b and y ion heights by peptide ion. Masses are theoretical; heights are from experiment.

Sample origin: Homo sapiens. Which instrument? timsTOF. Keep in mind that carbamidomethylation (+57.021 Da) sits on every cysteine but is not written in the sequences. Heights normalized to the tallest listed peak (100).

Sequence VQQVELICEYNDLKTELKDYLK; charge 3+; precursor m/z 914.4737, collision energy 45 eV
228.134 36 b2
356.193 65 b3
423.260 41 y3
538.287 55 y4
569.329 82 y9 2+
584.304 11 b5
666.382 54 y5
697.388 20 b6
779.466 77 y6
886.459 59 y14 2+
966.475 100 y15 2+
1009.556 25 y8
1023.017 85 y16 2+
1144.080 50 y18 2+
1193.614 41 y19 2+
1250.735 83 y10
1257.643 63 y20 2+

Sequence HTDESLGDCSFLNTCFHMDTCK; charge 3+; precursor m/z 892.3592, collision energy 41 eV
307.143 37 y2
408.191 57 y3
483.183 58 b4
523.218 35 y4
551.709 56 b10 2+
570.215 80 b5
600.236 50 y9 2+
625.243 66 b11 2+
654.259 33 y5
657.257 47 y10 2+
681.785 44 b12 2+
683.299 100 b6
713.799 89 y11 2+
740.321 79 b7
787.333 36 y12 2+
791.317 57 y6
830.849 54 y13 2+
855.348 39 b8
869.346 30 b15 2+
910.865 56 y14 2+
938.386 42 y7
996.889 69 y16 2+
1015.379 36 b9
1076.930 30 b18 2+
1096.947 42 y18 2+
1098.417 51 y8
1102.411 46 b10
1134.443 43 b19 2+
1199.464 23 y9
1218.982 46 y20 2+
1249.479 34 b11
1313.507 27 y10
1362.563 8 b12

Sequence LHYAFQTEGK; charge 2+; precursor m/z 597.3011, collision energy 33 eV
251.150 78 b2
333.177 21 y3
414.214 54 b3
434.225 19 y4
485.251 33 b4
562.283 12 y5
632.319 19 b5
709.352 44 y6
760.378 19 b6
780.389 99 y7
861.425 15 b7
943.452 100 y8
990.468 3 b8
1047.489 16 b9
1080.511 19 y9

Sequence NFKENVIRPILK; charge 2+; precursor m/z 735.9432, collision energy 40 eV
626.435 44 y5
633.299 62 b5
732.367 65 b6
739.519 41 y6
952.630 100 y8
1001.553 41 b8
1081.673 53 y9

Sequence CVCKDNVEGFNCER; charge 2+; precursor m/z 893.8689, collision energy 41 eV
260.106 48 b2
304.162 100 y2
420.137 53 b3
782.325 68 y6
876.370 65 b7
911.368 68 y7
1010.436 55 y8
1124.479 54 y9
1367.601 56 y11

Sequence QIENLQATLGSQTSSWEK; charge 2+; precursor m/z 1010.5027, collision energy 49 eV
462.235 76 y3
485.235 73 b4
549.267 97 y4
598.320 56 b5
636.299 100 y5
726.378 33 b6
737.346 62 y6
797.415 51 b7
952.437 57 y8
1009.458 98 y9
1011.547 65 b9
1068.568 27 b10
1122.543 19 y10
1294.627 26 y12

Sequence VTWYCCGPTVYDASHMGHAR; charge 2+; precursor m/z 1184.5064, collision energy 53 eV
440.236 100 y4
571.277 86 y5
708.336 95 y6
795.368 60 y7
866.405 79 y8